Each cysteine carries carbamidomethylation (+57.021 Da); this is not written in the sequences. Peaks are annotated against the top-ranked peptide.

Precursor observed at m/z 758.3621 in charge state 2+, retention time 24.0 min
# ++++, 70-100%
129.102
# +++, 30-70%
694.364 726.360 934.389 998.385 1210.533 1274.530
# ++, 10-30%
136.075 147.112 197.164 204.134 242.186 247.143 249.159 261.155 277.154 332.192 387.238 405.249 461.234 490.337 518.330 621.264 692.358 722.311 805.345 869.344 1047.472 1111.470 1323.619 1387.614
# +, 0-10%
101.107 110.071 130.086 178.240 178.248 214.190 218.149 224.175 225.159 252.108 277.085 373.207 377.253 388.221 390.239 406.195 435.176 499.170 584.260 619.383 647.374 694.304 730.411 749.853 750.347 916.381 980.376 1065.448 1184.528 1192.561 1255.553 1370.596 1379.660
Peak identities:
* 147.112 = y1+
* 204.134 = y2+
* 261.155 = y3+
* 332.192 = y4+
* 461.234 = y5+
* 621.264 = y6+
* 722.311 = y7+
* 869.344 = y8+
* 435.176 = y8++
* 998.385 = y9+
* 1111.470 = y10+
* 1274.530 = y11+
* 1387.614 = y12+
* 242.186 = b2+
* 405.249 = b3+
* 518.330 = b4+
* 647.374 = b5+
* 1184.528 = b9+
* 1255.553 = b10+
* 129.102 = y1-H2O+
* 130.086 = y1-NH3+
* 805.345 = y8-CH4SO+
* 934.389 = y9-CH4SO+
* 980.376 = y9-H2O+
* 1047.472 = y10-CH4SO+
* 1210.533 = y11-CH4SO+
* 1323.619 = y12-CH4SO+
* 1370.596 = y12-NH3+
* 224.175 = b2-H2O+
* 225.159 = b2-NH3+
* 387.238 = b3-H2O+
* 388.221 = b3-NH3+
* 730.411 = b6-CH4SO+
* 584.260 = b9-NH3++
* 101.107 = a1+
* 214.190 = a2+
* 377.253 = a3+
* 490.337 = a4+
* 619.383 = a5+
* 726.360 = p-CH4SO++
* 749.853 = p-NH3++
* 249.159 = internal LY-CO
* 277.085 = internal EM[Oxidation]
* 277.154 = internal LY
* 390.239 = internal LYI
* 406.195 = internal YIE
* 136.075 = imm(Y)
First choice: KLYIEM[Oxidation]TCEAGGK
Estimated confidence: 0.99
Elemental formula: C64H106N16O22S2; Precursor error: -0.8 ppm; Share of listed intensity explained: 80%; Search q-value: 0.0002; Specificity: one end was not made by the enzyme; Order taken from the database: none

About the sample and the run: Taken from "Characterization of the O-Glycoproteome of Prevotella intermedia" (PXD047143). Material from Prevotella intermedia ATCC 25611 = DSM 20706 was analysed. Experimental condition: strain: ATCC 25611. Cleavage enzyme: trypsin. The instrument was Orbitrap Fusion Lumos, and the fragmentation method was HCD.